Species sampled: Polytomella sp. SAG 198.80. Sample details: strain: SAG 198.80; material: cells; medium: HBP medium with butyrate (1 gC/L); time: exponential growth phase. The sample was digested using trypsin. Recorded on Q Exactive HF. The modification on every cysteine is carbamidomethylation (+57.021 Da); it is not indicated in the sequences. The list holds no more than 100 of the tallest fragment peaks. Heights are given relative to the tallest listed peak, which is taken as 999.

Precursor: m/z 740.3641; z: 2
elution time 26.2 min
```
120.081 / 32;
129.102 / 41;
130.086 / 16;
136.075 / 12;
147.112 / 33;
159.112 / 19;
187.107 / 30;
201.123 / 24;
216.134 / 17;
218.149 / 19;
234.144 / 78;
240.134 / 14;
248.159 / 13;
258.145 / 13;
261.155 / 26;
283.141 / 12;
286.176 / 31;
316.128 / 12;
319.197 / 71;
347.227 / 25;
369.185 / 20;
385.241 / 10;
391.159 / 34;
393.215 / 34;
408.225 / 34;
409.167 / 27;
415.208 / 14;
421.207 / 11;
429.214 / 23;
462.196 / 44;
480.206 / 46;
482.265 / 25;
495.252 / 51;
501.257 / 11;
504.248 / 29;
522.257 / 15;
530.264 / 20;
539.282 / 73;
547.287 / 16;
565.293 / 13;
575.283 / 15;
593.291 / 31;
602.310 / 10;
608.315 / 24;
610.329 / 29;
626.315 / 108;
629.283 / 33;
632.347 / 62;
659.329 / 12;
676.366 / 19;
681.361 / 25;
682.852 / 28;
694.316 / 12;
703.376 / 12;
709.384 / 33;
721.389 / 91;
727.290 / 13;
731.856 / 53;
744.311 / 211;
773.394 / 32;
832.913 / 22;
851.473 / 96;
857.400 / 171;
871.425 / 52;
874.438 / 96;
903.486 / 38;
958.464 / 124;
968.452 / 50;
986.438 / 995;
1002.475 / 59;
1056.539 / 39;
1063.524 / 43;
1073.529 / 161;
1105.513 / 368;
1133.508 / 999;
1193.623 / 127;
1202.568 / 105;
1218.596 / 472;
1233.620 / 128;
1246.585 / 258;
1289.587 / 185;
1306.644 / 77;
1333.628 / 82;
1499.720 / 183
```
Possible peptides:
- DIERDDIEFISK (0.90)
Calculated mass: 1478.7253 Da; Cleavages seen: 9 of 11; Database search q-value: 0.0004; Precursor neutral mass: 1478.714 Da
What each peak is: F immonium 120.081, y(1)-H2O 129.102, y(1)-NH3 130.086, y(1) 147.112, a(2) 201.123, y(2)-H2O 216.134, y(2) 234.144, y(3) 347.227, y(10)++ 626.315, b(5) 629.283, y(11)++ 682.852, b(6)-NH3 727.290, precursor-NH3++ 731.856, b(6) 744.311, b(7) 857.400, b(8) 986.438, a(9) 1105.513, b(9) 1133.508, a(10) 1218.596, y(10)-H2O 1233.620, b(10) 1246.585, b(11) 1333.628